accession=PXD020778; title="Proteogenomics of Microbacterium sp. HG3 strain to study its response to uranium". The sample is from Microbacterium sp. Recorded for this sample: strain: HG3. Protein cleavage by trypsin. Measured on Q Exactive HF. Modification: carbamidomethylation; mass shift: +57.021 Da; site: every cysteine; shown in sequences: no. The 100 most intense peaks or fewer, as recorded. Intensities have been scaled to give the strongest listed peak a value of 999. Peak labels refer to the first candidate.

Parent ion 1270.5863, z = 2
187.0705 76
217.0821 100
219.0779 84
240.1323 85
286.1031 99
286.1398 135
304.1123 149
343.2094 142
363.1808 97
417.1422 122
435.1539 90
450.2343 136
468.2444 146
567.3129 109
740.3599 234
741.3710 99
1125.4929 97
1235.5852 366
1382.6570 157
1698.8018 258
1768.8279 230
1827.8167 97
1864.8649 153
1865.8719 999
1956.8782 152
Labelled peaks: 343.2094 (y3 +APR), 740.3599 (y7), 1864.8649 (y16), 217.0821 (b2 +SE), 304.1123 (b3 +S), 435.1539 (b4 +M), 286.1031 (b3-H2O), 417.1422 (b4-H2O)
Best hit: SESMLQPPYYLTMQMPGQDAPR
How sure: 90%
Alternatives: none close
Molecular formula: C110H170N28O35S3; Bonds covered: 6 of 21; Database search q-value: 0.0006; Observed mass: 2539.158 Da; Order not shown by the fragments: S1-E2, L5-Q6, P7-M15, P16-D19, A20-R22
Looks chimeric with: EGVVTVEESQTFGTELELTEGMR (2+), giving 187.0705 (b2), 286.1398 (b3), 363.1808 (y3), 1235.5852 (y11), 1382.6570 (y12), 1698.8018 (y15), 1956.8782 (y17)